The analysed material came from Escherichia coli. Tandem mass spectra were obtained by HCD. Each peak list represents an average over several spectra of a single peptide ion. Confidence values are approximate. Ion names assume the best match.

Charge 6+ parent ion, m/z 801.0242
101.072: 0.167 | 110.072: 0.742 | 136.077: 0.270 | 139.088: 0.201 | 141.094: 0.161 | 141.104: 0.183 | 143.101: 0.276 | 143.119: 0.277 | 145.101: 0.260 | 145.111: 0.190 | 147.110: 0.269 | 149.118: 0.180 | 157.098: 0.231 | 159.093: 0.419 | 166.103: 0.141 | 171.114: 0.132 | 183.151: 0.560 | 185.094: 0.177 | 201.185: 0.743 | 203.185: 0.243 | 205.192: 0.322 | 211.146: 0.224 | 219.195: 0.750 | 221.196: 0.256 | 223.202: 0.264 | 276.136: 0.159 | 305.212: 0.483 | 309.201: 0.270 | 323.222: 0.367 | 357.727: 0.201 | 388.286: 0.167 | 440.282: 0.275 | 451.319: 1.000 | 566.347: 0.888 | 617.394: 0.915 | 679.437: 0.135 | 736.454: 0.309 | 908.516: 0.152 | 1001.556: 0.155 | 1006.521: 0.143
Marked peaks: 101.07 is Q immonium | 110.07 is H immonium | 159.09 is W immonium | 305.21 is tag ion
Candidate peptides:
1. (+304.21)-ESVVEWLMTNHPHDC(+57.02)PVC(+57.02)EEGGNC(+57.02)HLQDMTVMTGHSFR (60%)
2. other (40%)